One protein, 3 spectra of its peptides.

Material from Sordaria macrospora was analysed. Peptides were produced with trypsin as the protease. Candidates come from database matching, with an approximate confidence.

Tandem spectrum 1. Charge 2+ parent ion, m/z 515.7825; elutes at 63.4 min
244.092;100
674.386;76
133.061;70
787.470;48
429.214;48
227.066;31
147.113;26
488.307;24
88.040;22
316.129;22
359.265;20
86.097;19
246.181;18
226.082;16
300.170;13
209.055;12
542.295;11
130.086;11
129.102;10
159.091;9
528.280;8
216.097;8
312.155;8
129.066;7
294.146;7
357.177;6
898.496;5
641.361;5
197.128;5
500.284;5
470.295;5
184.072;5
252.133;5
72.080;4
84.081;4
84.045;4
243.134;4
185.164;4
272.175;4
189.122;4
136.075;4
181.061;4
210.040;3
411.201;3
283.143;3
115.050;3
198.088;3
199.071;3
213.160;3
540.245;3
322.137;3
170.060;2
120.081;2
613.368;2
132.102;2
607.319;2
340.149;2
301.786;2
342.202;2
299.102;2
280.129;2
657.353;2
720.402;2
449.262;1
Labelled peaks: 147.113 y1 +K; 246.181 y2 +V; 359.265 y3 +L; 488.307 y4 +E; 674.386 y5 +W; 787.470 y6 +I; 244.092 b2 +DQ; 357.177 b3 +I; 129.102 y1-H2O; 130.086 y1-NH3; 470.295 y4-H2O; 657.353 y5-NH3; 898.496 y7-NH3; 449.262 y7-H2O^2; 226.082 b2-H2O; 227.066 b2-NH3; 340.149 b3-NH3; 88.040 a1; 216.097 a2; 185.164 int. LV-CO; 213.160 int. LV; 243.134 int. EL; 272.175 int. IW-CO; 300.170 int. IW; 316.129 int. WE; 342.202 int. ELV; 411.201 int. IWE-H2O; 429.214 int. IWE; 528.280 int. WELV; 542.295 int. IWEL; 72.080 immonium V; 84.045 immonium E-H2O; 84.081 immonium K-NH3; 86.097 immonium L/I; 159.091 immonium W
Suggested sequence: DQIWELVK - confident

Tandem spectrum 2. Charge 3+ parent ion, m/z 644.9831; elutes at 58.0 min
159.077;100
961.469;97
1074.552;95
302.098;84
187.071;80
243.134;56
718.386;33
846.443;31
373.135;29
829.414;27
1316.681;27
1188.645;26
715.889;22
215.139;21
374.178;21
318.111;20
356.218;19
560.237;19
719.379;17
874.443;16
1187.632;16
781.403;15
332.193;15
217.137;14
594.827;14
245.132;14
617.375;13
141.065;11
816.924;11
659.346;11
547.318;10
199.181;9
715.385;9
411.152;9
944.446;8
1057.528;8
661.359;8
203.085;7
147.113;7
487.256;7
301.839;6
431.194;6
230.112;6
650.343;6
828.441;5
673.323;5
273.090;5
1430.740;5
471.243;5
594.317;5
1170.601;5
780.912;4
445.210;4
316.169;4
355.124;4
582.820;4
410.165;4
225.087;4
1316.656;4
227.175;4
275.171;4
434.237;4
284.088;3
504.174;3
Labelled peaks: 147.113 y1 +K; 275.171 y3 +GA; 332.193 y4 +G; 547.318 y6 +SK; 661.359 y7 +N; 718.386 y8 +G; 846.443 y9 +Q; 961.469 y10 +D; 1074.552 y11 +I; 1187.632 y12 +I; 594.317 y12^2; 1316.681 y13 +E; 715.385 y14^2 +L; 780.912 y15^2 +M; 187.071 b2 +DA; 302.098 b3 +D; 373.135 b4 +A; 504.174 b5 +M; 829.414 y9-NH3; 944.446 y10-NH3; 1057.528 y11-NH3; 1170.601 y12-NH3; 284.088 b3-H2O; 355.124 b4-H2O; 159.077 a2; 199.181 int. II-CO; 203.085 int. AM; 215.139 int. LE-CO; 217.137 int. ML-CO; 227.175 int. II; 243.134 int. LE; 245.132 int. ML; 316.169 int. AML; 318.111 int. DAM; 356.218 int. LEI; 431.194 int. DAML; 445.210 int. AMLE; 471.243 int. EIID; 487.256 int. MLEI
Suggested sequence: DADAMLEIIDQGNSKGGAK - confident

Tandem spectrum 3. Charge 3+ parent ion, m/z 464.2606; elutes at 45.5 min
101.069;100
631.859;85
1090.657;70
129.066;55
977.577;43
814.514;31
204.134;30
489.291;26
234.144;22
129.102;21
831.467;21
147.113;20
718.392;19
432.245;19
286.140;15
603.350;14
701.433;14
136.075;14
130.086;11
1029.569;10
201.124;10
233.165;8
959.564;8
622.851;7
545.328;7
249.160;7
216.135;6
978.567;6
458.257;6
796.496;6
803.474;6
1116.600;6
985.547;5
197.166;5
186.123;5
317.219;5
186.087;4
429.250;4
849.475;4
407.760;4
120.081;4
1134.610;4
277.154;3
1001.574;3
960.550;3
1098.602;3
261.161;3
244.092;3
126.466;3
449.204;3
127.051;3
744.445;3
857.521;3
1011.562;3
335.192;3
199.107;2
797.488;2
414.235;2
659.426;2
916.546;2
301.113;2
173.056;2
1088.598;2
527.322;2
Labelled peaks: 147.113 y1 +K; 234.144 y2 +S; 335.192 y3 +T; 432.245 y4 +P; 545.328 y5 +L; 701.433 y6 +R; 814.514 y7 +L; 407.760 y7^2; 977.577 y8 +Y; 489.291 y8^2; 1090.657 y9 +I; 603.350 y10^2 +D; 631.859 y11^2 +G; 129.066 b2 +GA; 186.087 b3 +G; 301.113 b4 +D; 129.102 y1-H2O; 130.086 y1-NH3; 216.135 y2-H2O; 414.235 y4-H2O; 527.322 y5-H2O; 796.496 y7-H2O; 797.488 y7-NH3; 959.564 y8-H2O; 960.550 y8-NH3; 622.851 y11-H2O^2; 458.257 parent-H2O^3; 173.056 int. GD; 199.107 int. PT; 244.092 int. AGD; 249.160 int. IY-CO; 277.154 int. IY; 286.140 int. GDI; 449.204 int. GDIY; 136.075 immonium Y
Suggested sequence: GAGDIYLRLPTSK - confident

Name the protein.
3'(2'),5'-bisphosphate nucleotidase (SMACR_00652, A0A8S8ZY43).

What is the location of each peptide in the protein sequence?
DQIWELVK (162-169), DADAMLEIIDQGNSKGGAK (188-206), GAGDIYLRLPTSK (353-365).

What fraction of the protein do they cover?
Residues covered: 40; residues in the protein: 432; coverage: 9%.